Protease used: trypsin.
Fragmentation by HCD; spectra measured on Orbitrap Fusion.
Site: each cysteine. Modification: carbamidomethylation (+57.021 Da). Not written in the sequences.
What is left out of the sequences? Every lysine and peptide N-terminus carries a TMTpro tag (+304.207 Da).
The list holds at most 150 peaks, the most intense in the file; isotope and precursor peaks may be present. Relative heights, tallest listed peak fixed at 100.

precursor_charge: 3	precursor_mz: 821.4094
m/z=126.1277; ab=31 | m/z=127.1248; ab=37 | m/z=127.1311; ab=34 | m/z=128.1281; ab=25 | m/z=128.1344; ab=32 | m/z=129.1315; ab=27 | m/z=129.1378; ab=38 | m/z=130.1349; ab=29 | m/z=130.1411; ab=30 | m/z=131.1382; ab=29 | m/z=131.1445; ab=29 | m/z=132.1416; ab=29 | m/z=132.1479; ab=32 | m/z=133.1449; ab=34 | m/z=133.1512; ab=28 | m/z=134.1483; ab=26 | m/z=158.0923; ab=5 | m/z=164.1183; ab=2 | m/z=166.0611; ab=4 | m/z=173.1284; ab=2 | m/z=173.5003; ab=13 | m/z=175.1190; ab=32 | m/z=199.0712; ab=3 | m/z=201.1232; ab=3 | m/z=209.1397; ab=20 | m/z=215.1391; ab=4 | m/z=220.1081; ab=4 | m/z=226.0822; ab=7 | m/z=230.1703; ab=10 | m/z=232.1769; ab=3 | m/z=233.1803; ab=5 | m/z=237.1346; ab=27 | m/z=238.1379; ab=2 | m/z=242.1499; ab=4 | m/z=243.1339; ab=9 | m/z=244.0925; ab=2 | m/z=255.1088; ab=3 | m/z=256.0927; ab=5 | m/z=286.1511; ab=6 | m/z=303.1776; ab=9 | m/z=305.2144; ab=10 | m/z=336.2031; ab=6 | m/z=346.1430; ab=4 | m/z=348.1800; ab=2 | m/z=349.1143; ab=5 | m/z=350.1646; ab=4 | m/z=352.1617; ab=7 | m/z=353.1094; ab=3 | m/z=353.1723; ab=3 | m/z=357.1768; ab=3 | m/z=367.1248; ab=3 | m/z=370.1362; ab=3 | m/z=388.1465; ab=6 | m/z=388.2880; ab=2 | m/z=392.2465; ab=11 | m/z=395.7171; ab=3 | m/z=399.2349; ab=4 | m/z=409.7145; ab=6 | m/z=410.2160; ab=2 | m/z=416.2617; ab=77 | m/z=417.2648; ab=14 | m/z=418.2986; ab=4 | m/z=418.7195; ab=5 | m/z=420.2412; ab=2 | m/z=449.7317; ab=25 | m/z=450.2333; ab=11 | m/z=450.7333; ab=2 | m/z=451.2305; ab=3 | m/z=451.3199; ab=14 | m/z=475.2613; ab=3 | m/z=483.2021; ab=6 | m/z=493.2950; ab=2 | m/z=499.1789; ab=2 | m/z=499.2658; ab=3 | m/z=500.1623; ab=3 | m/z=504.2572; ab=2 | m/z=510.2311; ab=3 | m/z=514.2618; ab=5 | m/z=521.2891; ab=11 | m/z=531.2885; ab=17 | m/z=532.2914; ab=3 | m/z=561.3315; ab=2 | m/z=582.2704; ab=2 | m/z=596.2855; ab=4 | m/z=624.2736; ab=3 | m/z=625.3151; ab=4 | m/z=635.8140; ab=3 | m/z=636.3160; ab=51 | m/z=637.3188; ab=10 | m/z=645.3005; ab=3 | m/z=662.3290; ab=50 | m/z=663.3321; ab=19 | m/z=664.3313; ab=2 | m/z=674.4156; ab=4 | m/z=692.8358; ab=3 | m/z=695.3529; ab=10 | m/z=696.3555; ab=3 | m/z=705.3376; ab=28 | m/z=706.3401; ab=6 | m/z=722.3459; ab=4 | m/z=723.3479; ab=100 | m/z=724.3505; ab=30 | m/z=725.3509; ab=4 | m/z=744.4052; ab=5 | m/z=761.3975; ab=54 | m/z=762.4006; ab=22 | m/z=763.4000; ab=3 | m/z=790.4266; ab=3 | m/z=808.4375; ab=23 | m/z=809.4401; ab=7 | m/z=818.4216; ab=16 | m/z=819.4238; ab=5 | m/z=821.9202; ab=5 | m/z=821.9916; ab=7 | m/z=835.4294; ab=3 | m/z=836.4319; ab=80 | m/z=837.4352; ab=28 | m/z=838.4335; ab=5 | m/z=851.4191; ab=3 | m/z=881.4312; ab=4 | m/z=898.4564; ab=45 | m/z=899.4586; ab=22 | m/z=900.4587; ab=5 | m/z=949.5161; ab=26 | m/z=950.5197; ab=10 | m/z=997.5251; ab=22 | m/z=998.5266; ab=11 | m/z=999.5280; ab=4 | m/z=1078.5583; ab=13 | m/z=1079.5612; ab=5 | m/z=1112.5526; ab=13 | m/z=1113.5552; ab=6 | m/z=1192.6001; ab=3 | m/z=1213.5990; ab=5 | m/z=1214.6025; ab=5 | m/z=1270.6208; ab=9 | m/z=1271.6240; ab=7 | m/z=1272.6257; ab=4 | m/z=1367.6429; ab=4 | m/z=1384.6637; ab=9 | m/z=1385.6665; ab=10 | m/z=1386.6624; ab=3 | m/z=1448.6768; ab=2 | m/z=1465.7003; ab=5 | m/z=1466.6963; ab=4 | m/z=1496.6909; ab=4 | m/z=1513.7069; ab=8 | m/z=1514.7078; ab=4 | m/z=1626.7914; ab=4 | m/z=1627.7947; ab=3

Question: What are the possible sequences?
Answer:
- SEDSILENGTDVHVMDLQR	0.99

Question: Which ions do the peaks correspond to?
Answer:
* 126.1277 = reporter
* 127.1248 = reporter
* 127.1311 = reporter
* 128.1281 = reporter
* 128.1344 = reporter
* 129.1315 = reporter
* 129.1378 = reporter
* 130.1349 = reporter
* 130.1411 = reporter
* 131.1382 = reporter
* 131.1445 = reporter
* 132.1416 = reporter
* 132.1479 = reporter
* 133.1449 = reporter
* 133.1512 = reporter
* 134.1483 = reporter
* 158.0923 = y1-NH3
* 173.1284 = int SI-CO
* 175.1190 = y1
* 201.1232 = int SI
* 209.1397 = int VH-CO
* 215.1391 = int LE-CO
* 226.0822 = int EN-H2O
* 237.1346 = int VH
* 238.1379 = int VH M+1
* 242.1499 = int LQ
* 243.1339 = int LE
* 244.0925 = int EN
* 286.1511 = y2-NH3
* 303.1776 = y2
* 305.2144 = tag ion
* 336.2031 = int VHV
* 346.1430 = int VMD
* 352.1617 = int DVH
* 357.1768 = int LEN
* 388.1465 = int NGTD
* 392.2465 = b1
* 399.2349 = y3-NH3
* 416.2617 = y3
* 417.2648 = y3 M+1
* 449.7317 = y7²⁺
* 450.2333 = y7²⁺ M+1
* 450.7333 = y7²⁺ M+2
* 451.2305 = int DVHV
* 483.2021 = int HVMD
* 493.2950 = a2
* 499.2658 = y8²⁺
* 514.2618 = y4-NH3
* 521.2891 = b2
* 531.2885 = y4
* 532.2914 = y4 M+1
* 635.8140 = y11²⁺
* 636.3160 = b3
* 637.3188 = b3 M+1
* 645.3005 = y5-NH3
* 662.3290 = y5
* 663.3321 = y5 M+1
* 664.3313 = y5 M+2
* 692.8358 = y12²⁺
* 695.3529 = a4
* 696.3555 = a4 M+1
* 705.3376 = b4-H2O
* 706.3401 = b4-H2O M+1
* 723.3479 = b4
* 724.3505 = b4 M+1
* 725.3509 = b4 M+2
* 761.3975 = y6
* 762.4006 = y6 M+1
* 763.4000 = y6 M+2
* 808.4375 = a5
* 809.4401 = a5 M+1
* 818.4216 = b5-H2O
* 819.4238 = b5-H2O M+1
* 836.4319 = b5
* 837.4352 = b5 M+1
* 838.4335 = b5 M+2
* 851.4191 = b13²⁺
* 881.4312 = y7-NH3
* 898.4564 = y7
* 899.4586 = y7 M+1
* 900.4587 = y7 M+2
* 949.5161 = b6
* 950.5197 = b6 M+1
* 997.5251 = y8
* 998.5266 = y8 M+1
* 999.5280 = y8 M+2
* 1078.5583 = b7
* 1079.5612 = b7 M+1
* 1112.5526 = y9
* 1113.5552 = y9 M+1
* 1192.6001 = b8
* 1213.5990 = y10
* 1214.6025 = y10 M+1
* 1270.6208 = y11
* 1271.6240 = y11 M+1
* 1272.6257 = y11 M+2
* 1367.6429 = y12-NH3
* 1384.6637 = y12
* 1385.6665 = y12 M+1
* 1386.6624 = y12 M+2
* 1448.6768 = b11-NH3
* 1465.7003 = b11
* 1466.6963 = b11 M+1
* 1496.6909 = y13-NH3
* 1513.7069 = y13
* 1514.7078 = y13 M+1
* 1626.7914 = y14
* 1627.7947 = y14 M+1